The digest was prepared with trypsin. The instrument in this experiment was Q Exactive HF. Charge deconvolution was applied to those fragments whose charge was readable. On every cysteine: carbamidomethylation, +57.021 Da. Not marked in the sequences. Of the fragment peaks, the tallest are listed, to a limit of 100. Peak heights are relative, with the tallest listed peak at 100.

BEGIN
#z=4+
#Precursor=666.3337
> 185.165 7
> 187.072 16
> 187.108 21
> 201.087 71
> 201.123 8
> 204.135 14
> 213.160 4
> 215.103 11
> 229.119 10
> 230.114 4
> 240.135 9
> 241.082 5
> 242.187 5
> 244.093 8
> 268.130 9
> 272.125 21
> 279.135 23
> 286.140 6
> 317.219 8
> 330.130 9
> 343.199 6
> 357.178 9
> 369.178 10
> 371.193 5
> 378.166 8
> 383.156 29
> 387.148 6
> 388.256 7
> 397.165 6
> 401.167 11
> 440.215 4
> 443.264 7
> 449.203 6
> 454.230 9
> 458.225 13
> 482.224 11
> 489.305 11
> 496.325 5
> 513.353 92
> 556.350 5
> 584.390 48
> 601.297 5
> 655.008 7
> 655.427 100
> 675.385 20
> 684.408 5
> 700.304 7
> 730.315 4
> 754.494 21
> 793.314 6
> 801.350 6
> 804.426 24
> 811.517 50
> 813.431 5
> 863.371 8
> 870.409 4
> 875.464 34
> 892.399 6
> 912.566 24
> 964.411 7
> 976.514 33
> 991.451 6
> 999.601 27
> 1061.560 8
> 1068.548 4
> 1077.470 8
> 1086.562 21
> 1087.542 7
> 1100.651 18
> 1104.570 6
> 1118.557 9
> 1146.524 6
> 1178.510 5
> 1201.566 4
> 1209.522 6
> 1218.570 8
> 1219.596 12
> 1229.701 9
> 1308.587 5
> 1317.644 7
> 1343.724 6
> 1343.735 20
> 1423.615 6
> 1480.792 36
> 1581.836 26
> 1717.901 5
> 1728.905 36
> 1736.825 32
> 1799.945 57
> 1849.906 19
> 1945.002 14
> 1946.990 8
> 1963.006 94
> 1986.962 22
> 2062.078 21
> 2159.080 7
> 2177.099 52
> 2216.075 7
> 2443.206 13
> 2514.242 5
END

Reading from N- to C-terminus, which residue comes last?
It is arginine (R).

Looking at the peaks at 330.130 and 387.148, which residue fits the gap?
Observed 57.018, residue mass 57.021, matched to glycine (G).

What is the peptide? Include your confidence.
AEEGVDVYAFTHNETSTGVAAPIKR [almost certain, 99%]

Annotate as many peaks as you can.
655.427 y6; 1963.006 y18; 513.353 y4; 201.087 b2; 1799.945 y17; 2177.099 y20; 811.517 y8; 584.390 y5; 1728.905 y16; 1480.792 y14; 999.601 y10; 1581.836 y15; 912.566 y9; 2062.078 y19; 754.494 y7; 187.108 internal VD-CO; 272.125 internal GVD; 1100.651 y11; 187.072 internal EG; 1945.002 y18-H2O; 401.167 internal EGVD; 215.103 internal VD; 268.130 internal EGV-H2O; 330.130 b3; 240.135 internal AAP; 244.093 internal NE; 378.166 internal DVY; 655.008 y18³⁺; 2159.080 y20-H2O; 387.148 b4; 449.203 internal DVYA; 286.140 internal EGV; 1343.724 y13; 371.193 internal GVDV; 242.187 internal IK; 496.325 y4-NH3

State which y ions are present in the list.
y4, y5, y6, y7, y8, y9, y10, y11, y13, y14, y15, y16, y17, y18, y19 and y20.

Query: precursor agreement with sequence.
From the calculated m/z, 666.3331, an error of +0.8 ppm follows.